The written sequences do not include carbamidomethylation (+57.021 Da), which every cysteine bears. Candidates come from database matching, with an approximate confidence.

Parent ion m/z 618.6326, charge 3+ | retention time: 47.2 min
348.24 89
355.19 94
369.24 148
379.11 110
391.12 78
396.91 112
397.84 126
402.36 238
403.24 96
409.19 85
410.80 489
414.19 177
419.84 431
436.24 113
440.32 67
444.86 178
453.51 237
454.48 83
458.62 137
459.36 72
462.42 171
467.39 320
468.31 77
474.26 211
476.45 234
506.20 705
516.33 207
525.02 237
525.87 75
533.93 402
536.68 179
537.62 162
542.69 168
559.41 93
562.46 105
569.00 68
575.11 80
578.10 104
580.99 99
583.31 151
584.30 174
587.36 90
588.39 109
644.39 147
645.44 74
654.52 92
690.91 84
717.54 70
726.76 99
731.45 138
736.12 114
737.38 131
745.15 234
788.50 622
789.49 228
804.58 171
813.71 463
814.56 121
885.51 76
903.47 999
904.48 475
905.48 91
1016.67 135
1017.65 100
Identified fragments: y4 (474.26), y5 +L (587.36), y6 +G (644.39), y7 +S (731.45), y8 +G (788.50), y9 +N(+0.98) (903.47), y10 +I (1016.67), y11^2 +T (559.41), y14^2 +YAH (745.15), y15^2 +H (813.71), b6 (737.38), b7^2 +T (419.84), b8^2 +I (476.45), b9^2 +N(+0.98) (533.93), b10^2 +G (562.46), b13^2 +SGL (690.91), y9-H2O (885.51), b3-H2O (348.24), b8-H2O^2 (467.39), b14-H2O^2 (717.54), y6 13C (645.44), y8 13C (789.49), y9 13C (904.48), y10 13C (1017.65)
Matches:
  NNHYAHTIN(+0.98)GSGLAIDR | 99%
Formula: C78H120N26O27
Monoisotopic mass: 1852.8816 Da
Explained intensity: 49%
Source protein: Serine--tRNA ligase (serS, Q601S3)
Residues: 370-386
Species: Mesomycoplasma hyopneumoniae
Observed mass: 1852.876 Da

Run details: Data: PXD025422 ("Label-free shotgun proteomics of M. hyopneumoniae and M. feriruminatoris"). The study covers Mesomycoplasma hyopneumoniae 232 and Mycoplasma feriruminatoris. Protease for the digest: trypsin. Acquired on LTQ Orbitrap Velos with CID. The fragment scans are low resolution (about ±0.5 m/z).